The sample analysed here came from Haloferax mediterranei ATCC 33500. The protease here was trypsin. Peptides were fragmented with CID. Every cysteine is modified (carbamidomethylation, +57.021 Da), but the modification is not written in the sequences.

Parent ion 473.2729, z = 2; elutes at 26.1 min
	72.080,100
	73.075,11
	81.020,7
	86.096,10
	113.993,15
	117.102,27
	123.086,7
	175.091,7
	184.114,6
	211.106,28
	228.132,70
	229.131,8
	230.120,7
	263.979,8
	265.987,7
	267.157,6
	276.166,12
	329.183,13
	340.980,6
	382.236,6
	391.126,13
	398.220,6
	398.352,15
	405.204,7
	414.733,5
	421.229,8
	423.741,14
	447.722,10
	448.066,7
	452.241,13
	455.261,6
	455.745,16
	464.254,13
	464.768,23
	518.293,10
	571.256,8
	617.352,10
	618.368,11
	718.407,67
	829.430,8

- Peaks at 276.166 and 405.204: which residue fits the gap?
  The gap equals 129.038 and corresponds to glutamate (E), which has a residue mass of 129.043.

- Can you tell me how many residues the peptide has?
  A total of 8 residues.

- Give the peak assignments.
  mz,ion
276.166,y2
405.204,y3
518.293,y4
617.352,y5
718.407,y6
423.741,y7++
228.132,b2
329.183,b3
829.430,y7-NH3
414.733,y7-H2O++
211.106,b2-NH3
464.768,p-NH3++
72.080,Imm-V
86.096,Imm-L/I

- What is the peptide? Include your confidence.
  VQTVIETR
ID confidence: firm

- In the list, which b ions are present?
  b2 and b3.

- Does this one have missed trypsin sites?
  No, none.

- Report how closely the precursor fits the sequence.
  The calculated m/z equals 473.2718; accordingly, the error equals +2.3 ppm.

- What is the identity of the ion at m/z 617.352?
  The ion observed at m/z 617.352 is y5. It represents the last 5 residues (VIETR), charge 1+.